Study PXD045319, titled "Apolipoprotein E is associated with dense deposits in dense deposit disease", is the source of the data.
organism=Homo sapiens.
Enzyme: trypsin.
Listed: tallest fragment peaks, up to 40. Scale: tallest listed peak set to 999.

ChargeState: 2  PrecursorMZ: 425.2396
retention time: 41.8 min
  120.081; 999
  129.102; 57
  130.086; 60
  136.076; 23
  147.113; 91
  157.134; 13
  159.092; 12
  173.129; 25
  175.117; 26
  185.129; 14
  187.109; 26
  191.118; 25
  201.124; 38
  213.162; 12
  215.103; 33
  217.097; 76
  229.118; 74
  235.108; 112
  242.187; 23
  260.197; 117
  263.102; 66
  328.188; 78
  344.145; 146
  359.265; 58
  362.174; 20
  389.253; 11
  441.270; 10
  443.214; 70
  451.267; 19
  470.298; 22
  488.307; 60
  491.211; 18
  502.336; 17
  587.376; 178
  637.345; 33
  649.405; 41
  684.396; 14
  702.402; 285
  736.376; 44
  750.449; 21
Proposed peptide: FDVEVLK (0.99)
Mods: none | Calculated monoisotopic mass: 848.4644 Da | Mass error: +0.3 ppm | Share of listed intensity explained: 87% | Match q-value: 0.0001 | Protein's organism: Homo sapiens | Order not shown by the fragments: none
Ions assigned:
  120.081; 999 = immonium F
  129.102; 57 = y1-H2O
  130.086; 60 = y1-NH3
  136.076; 23 = ?
  147.113; 91 = y1
  157.134; 13 = ?
  159.092; 12 = ?
  173.129; 25 = ?
  175.117; 26 = ?
  185.129; 14 = ?
  187.109; 26 = internal DV-CO
  191.118; 25 = ?
  201.124; 38 = internal VE-CO
  213.162; 12 = ?
  215.103; 33 = internal DV
  217.097; 76 = ?
  229.118; 74 = internal VE
  235.108; 112 = a2
  242.187; 23 = y2-H2O
  260.197; 117 = y2
  263.102; 66 = b2
  328.188; 78 = internal VEV
  344.145; 146 = internal DVE
  359.265; 58 = y3
  362.174; 20 = b3
  389.253; 11 = ?
  441.270; 10 = internal VEVL
  443.214; 70 = internal DVEV
  451.267; 19 = ?
  470.298; 22 = y4-H2O
  488.307; 60 = y4
  491.211; 18 = b4
  502.336; 17 = ?
  587.376; 178 = y5
  637.345; 33 = ?
  649.405; 41 = ?
  684.396; 14 = y6-H2O
  702.402; 285 = y6
  736.376; 44 = ?
  750.449; 21 = ?